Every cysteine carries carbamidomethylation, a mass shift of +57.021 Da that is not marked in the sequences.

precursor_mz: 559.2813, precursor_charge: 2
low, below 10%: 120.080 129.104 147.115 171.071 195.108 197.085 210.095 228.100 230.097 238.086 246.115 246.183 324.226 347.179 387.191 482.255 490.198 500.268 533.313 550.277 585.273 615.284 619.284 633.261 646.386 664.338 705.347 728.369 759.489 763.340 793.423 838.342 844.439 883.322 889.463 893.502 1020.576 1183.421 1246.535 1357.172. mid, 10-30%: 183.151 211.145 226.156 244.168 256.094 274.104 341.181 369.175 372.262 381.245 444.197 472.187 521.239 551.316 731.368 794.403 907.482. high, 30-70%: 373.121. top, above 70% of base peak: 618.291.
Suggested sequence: DGTLIPCDVK, 99%
Formula: C47H80N12O17S; Theoretical neutral mass: 1116.5485 Da; Intensity explained: 46%; Measured neutral mass: 1116.548 Da; Residues whose order the peaks leave open: D1-T3, C7-D8
Annotation:
129.104	y1-H2O
147.115	y1
246.183	y2
256.094	b3-H2O
274.104	b3
324.226	internal-LIP
369.175	b4-H2O
373.121	internal-PCD
387.191	b4
472.187	internal-PCDV
482.255	b5-H2O
500.268	b5
521.239	y4
550.277	precursor-H2O++
618.291	y5
731.368	y6

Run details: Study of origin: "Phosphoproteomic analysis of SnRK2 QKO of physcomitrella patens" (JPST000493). The sample: organism: Physcomitrella patens. Cleavage enzyme: trypsin. The mass spectrometer used for acquisition was TripleTOF 5600.